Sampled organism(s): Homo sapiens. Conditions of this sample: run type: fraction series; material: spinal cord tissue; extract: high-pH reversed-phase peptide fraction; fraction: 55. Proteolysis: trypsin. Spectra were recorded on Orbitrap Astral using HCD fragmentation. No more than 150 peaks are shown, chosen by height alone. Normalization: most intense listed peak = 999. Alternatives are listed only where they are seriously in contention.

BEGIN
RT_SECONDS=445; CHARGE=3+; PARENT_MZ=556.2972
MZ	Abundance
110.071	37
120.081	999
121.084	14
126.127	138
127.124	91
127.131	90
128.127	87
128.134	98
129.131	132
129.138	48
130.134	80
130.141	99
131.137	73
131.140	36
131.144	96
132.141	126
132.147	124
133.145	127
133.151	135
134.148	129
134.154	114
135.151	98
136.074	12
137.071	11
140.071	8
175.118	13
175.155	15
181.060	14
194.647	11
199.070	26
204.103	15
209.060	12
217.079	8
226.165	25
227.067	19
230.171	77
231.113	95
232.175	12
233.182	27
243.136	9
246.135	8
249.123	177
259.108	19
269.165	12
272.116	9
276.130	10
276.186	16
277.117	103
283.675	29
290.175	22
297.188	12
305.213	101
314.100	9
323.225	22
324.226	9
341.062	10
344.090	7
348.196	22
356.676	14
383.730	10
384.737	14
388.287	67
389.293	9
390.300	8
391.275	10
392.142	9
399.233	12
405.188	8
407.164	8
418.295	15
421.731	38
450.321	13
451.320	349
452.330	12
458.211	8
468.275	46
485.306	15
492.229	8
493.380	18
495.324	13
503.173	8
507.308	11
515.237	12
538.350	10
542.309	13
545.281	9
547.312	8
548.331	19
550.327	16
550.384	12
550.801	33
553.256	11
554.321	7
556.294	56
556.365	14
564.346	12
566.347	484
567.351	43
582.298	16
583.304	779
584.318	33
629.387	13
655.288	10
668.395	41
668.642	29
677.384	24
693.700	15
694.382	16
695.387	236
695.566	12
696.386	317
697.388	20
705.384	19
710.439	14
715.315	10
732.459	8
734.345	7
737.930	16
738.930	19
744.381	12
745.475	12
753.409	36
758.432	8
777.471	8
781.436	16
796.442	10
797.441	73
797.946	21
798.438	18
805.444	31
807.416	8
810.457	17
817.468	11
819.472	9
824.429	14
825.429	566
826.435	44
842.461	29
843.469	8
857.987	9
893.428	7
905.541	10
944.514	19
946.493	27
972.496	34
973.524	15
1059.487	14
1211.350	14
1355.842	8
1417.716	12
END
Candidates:
* [TMTpro]-YDIEFEDK[TMTpro] - 0.99
Elemental formula: C64[13C]14H117N11[15N]4O24; Error: -3.0 ppm; Explained intensity: 80%; Protein match: Neural cell adhesion molecule L1 (L1CAM, P32004)
Peaks accounted for:
Imm-F 120.081
Imm-F 13C 121.084
tag reporter 126.127
tag reporter 127.124
tag reporter 127.131
tag reporter 128.127
tag reporter 128.134
tag reporter 129.131
tag reporter 129.138
tag reporter 130.134
tag reporter 130.141
tag reporter 131.137
tag reporter 131.140
tag reporter 131.144
tag reporter 132.141
tag reporter 132.147
tag reporter 133.145
tag reporter 133.151
tag reporter 134.148
tag reporter 134.154
tag reporter 135.151
Imm-Y 136.074
y1++ 226.165
internal EF-CO 249.123
internal EF-H2O 259.108
internal EF 277.117
y2++ 283.675
cleaved tag 305.213
y3++ 348.196
internal FED 392.142
y4++ 421.731
y1 451.320
b1 468.275
y2-H2O 548.331
parent+++ 556.294
y2 566.347
y2 13C 567.351
b2 583.304
a3 668.395
y3-H2O 677.384
y3 695.387
b3 696.386
b3 13C 697.388
b4-H2O 807.416
b4 825.429
b4 13C 826.435
y4 842.461
y4 13C 843.469
b5 972.496